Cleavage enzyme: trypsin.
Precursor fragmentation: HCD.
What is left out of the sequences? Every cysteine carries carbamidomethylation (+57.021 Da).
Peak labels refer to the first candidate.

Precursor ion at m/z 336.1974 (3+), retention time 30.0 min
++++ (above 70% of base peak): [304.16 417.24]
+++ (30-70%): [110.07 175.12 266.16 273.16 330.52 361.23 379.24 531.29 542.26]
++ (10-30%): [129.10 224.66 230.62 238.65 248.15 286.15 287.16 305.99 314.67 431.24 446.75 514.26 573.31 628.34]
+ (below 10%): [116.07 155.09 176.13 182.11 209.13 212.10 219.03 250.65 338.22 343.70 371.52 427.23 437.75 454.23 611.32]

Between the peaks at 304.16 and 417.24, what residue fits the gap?
Between the peaks lies a gap of 113.08, matching leucine or isoleucine (L/I), for which the residue mass is 113.08.

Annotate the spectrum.
m/z 175.12: y_1
m/z 304.16: y_2
m/z 417.24: y_3
m/z 209.13: y_3++
m/z 531.29: y_4
m/z 628.34: y_5
m/z 314.67: y_5++
m/z 266.16: b_2
m/z 379.24: b_3
m/z 238.65: b_4++
m/z 286.15: y_2-H2O
m/z 514.26: y_4-NH3
m/z 611.32: y_5-NH3
m/z 248.15: b_2-H2O
m/z 361.23: b_3-H2O
m/z 573.31: b_5-NH3
m/z 287.16: b_5-NH3++
m/z 343.70: b_6-NH3++
m/z 330.52: parent-NH3+++
m/z 212.10: internal PN
m/z 454.23: internal PNLE
m/z 110.07: Imm-H

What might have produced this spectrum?
HKIPNLER, near certain

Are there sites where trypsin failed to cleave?
It contains 1, located after K2.